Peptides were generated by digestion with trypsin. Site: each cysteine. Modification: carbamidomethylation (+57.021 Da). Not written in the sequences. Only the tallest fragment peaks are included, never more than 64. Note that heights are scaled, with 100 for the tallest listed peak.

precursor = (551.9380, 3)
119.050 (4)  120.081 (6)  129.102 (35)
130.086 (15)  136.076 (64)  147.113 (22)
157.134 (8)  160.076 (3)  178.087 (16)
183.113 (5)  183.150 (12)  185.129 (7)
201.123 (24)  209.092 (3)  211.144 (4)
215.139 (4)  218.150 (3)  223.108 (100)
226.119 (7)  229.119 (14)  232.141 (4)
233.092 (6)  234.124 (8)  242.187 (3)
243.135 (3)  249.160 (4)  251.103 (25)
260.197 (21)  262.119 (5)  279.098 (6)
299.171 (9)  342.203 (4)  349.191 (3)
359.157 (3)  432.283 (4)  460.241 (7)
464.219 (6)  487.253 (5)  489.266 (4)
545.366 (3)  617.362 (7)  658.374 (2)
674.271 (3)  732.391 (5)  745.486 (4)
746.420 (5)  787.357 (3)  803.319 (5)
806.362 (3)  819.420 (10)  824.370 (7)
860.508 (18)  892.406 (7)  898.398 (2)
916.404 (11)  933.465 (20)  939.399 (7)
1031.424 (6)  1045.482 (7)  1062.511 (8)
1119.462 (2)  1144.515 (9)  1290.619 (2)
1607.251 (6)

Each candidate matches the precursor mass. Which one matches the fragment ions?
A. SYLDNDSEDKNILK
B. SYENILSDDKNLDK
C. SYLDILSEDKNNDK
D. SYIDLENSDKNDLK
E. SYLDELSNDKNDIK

Answer: D
b and y ions matched to peaks: 4 for A, 5 for B, 4 for C, 10 for D and 8 for E.

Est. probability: 99%
Fragment annotation: y1 147.113, y2 260.197, y4 489.266, y5 617.362, y6 732.391, y7 819.420, y8 933.465, y9 1062.511, y11 1290.619, b2 251.103, y1-H2O 129.102, y1-NH3 130.086, y2-H2O 242.187, y9-NH3 1045.482, b2-H2O 233.092, a2 223.108, ID-CO internal 201.123, LE-CO internal 215.139, ID internal 229.119, LE internal 243.135, IDL internal 342.203, immonium Y 136.076
Further peaks fit a co-eluting peptide: DKDSLITLAK (2+), giving y2 218.150, b3 359.157, y4 432.283, y5 545.366, y7 745.486, y8 860.508